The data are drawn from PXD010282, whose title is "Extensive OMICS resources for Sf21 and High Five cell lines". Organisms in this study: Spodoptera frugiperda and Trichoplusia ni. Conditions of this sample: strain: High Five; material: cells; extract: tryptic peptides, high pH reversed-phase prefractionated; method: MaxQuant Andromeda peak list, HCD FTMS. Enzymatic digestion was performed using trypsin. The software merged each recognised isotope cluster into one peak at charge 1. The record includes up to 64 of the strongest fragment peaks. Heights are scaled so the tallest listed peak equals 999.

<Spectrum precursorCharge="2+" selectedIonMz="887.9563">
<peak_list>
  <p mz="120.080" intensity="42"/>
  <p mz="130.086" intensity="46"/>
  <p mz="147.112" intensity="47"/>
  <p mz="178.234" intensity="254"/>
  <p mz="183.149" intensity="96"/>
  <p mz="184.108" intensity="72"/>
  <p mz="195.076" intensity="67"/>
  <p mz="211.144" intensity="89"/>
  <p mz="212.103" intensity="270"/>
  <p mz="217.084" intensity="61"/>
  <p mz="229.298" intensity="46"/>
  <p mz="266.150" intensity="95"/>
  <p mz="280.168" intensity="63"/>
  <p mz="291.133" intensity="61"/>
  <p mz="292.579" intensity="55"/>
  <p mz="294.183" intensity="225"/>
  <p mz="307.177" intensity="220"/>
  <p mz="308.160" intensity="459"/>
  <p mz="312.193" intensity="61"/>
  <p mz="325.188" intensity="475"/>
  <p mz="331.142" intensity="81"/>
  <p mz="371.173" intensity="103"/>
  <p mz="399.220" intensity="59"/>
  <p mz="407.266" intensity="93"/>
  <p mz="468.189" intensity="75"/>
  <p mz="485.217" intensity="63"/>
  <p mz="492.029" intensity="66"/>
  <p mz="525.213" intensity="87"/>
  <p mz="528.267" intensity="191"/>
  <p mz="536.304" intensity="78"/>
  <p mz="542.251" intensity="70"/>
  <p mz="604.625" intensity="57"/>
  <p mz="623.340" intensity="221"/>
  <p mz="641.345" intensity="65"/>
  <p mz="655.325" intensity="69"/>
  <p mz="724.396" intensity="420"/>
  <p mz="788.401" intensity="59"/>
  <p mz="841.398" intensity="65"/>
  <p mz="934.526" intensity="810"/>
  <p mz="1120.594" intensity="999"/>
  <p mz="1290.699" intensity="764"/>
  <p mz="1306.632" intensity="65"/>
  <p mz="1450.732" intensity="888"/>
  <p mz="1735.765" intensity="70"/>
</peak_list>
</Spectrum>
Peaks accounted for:
| m/z | ion |
|---|---|
| 147.112 | y1 +K |
| 294.183 | y2 +F |
| 407.266 | y3 +L |
| 536.304 | y4 +E |
| 623.340 | y5 +S |
| 724.396 | y6 +T |
| 934.526 | y8 +PI |
| 1120.594 | y10 +GE |
| 1290.699 | y12 +GI |
| 1450.732 | y13 +C(cam) |
| 212.103 | b2 +NP |
| 325.188 | b3 +L |
| 485.217 | b4 +C(cam) |
| 655.325 | b6 +GI |
| 841.398 | b8 +GE |
| 130.086 | y1-NH3 |
| 195.076 | b2-NH3 |
| 307.177 | b3-H2O |
| 308.160 | b3-NH3 |
| 468.189 | b4-NH3 |
| 525.213 | b5-NH3 |
| 184.108 | a2 |
| 183.149 | int(PL-CO) |
| 211.144 | int(PL) |
| 217.084 | int(SE) |
| 312.193 | int(PIT) |
| 331.142 | int(LC(cam)G) |
| 371.173 | int(PLC(cam)) |
| 528.267 | int(PITSE) |
| 120.080 | imm. F |
Proposed peptides:
- NPLC(cam)GIGEPITSELFK, 99%
Mods: carbamidomethylation on C4
Matched intensity: 87%
Bond coverage: 11 of 15
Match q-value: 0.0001
Source protein: Trafficking protein particle complex subunit (LOC113506277, A0A7E5WVQ2)
Taxon: Trichoplusia ni
Neutral mass: 1773.898 Da
Stretches of unproven order: N1-P2, G5-I6, G7-E8, P9-I10